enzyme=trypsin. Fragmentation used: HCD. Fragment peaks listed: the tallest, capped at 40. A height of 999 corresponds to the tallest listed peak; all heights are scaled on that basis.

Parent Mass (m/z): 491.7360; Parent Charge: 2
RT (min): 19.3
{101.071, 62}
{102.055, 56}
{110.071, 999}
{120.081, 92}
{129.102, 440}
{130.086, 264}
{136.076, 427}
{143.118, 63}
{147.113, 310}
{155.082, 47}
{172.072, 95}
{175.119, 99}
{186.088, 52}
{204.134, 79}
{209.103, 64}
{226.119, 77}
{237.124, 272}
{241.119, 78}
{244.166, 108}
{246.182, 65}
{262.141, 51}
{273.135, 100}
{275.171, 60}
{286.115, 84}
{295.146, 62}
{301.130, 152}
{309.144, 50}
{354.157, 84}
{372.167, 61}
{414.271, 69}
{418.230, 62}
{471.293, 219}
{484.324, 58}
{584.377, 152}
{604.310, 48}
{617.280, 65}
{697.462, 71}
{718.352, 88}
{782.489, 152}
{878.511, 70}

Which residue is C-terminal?
That is lysine (K).

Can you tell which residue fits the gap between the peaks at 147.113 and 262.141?
The separation is 115.028, consistent with aspartate (D) at residue mass 115.027.

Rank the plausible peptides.
TYNWGVDK
Probability correct: 99%

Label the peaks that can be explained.
y1-H2O = 129.102; y1-NH3 = 130.086; Y immonium = 136.076; y1 = 147.113; a2 = 237.124; y2 = 262.141; y4 = 418.230; y5 = 604.310; y6 = 718.352